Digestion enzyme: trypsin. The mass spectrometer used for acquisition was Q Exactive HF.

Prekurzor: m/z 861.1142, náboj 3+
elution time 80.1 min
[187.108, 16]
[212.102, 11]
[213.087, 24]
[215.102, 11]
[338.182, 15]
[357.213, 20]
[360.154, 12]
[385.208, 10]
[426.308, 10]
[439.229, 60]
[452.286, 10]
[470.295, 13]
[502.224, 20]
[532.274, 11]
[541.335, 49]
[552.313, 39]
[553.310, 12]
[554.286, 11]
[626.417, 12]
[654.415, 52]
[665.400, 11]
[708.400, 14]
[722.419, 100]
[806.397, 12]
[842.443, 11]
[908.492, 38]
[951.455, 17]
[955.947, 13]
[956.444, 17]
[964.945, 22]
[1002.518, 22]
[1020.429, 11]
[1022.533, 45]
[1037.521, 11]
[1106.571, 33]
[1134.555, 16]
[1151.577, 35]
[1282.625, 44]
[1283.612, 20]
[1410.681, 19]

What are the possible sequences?
1. LDKIAIPDFGTGAMENWGLITYR	fairly confident

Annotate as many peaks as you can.
213.087	int. PD
338.182	y2
357.213	b3
360.154	int. PDF
426.308	int. KIAI
439.229	y3
452.286	b4-H2O
470.295	b4
541.335	b5
552.313	y4
654.415	b6
665.400	y5
722.419	y6
908.492	y7
955.947	y17-NH3^2
956.444	y17-NH3^2 isotope
1022.533	y8
1134.555	y9-NH3
1151.577	y9
1282.625	y10
1410.681	y12